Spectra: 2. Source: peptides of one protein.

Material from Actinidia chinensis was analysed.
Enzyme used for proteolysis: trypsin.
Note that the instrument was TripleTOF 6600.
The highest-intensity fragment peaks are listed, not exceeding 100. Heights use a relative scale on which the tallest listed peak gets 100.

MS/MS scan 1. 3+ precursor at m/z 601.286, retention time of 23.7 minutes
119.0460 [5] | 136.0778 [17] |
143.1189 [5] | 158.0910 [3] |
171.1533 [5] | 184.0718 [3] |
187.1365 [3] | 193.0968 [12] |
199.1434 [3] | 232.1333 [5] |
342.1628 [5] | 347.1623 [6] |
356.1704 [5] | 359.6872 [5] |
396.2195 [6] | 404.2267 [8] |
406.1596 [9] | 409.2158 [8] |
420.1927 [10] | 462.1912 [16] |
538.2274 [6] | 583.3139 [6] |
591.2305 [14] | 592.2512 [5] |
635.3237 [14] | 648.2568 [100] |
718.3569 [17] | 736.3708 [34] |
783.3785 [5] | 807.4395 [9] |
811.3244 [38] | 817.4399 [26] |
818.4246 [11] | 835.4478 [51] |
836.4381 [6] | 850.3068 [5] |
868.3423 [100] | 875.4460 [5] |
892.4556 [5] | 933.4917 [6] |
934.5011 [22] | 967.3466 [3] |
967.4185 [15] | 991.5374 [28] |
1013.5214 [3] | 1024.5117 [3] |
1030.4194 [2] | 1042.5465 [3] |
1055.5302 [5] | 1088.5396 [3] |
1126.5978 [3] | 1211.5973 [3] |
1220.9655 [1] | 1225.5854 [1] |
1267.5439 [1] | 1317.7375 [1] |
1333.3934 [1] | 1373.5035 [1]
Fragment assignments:
mz,ion
347.1623,y3
462.1912,y4
591.2305,y5
648.2568,y6
811.3244,y7
406.1596,y7++
868.3423,y8
967.4185,y9
635.3237,b6
736.3708,b7
835.4478,b8
934.5011,b9
991.5374,b10
1211.5973,b12
158.0910,y1-NH3
718.3569,b7-H2O
359.6872,b7-H2O++
817.4399,b8-H2O
818.4246,b8-NH3
409.2158,b8-H2O++
807.4395,a8
199.1434,int VV
136.0778,imm Y
Candidate peptides:
* NLNHGVTVVGYGEDDGR (confident)

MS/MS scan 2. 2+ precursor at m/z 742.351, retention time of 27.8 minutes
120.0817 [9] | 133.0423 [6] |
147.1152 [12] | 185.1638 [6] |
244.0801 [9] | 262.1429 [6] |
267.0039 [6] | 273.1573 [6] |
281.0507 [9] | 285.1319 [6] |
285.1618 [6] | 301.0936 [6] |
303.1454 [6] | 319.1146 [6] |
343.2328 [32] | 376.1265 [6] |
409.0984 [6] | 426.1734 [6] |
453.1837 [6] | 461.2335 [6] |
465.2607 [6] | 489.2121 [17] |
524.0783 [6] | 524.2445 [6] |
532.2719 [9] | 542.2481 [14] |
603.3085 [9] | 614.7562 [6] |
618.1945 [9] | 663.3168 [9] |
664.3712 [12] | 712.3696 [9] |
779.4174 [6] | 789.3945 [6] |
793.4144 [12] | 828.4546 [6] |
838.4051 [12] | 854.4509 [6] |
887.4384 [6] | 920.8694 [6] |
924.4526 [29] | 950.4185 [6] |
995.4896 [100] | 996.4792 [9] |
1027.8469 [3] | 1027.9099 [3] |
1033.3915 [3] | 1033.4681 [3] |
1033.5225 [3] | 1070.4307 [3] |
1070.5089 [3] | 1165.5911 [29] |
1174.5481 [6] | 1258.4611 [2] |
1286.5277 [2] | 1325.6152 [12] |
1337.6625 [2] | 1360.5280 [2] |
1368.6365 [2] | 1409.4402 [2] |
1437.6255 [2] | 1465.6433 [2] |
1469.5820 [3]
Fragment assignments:
mz,ion
147.1152,y1
343.2328,y3
664.3712,y6
793.4144,y7
924.4526,y8
995.4896,y9
1165.5911,y11
1325.6152,y12
663.3168,y12++
376.1265,b4
489.2121,b5
301.0936,b3-H2O
542.2481,b6-H2O
133.0423,imm C(cam)
Candidate peptides:
* GTC(+57.02)GIAMEASYPVK (confident)

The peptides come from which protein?
Cysteine protease (CEY00_Acc18935, A0A2R6QC08).

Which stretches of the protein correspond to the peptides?
NLNHGVTVVGYGEDDGR (282-298), GTCGIAMEASYPVK (328-341).

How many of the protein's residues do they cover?
Coverage: 31 of 349 residues, 9%.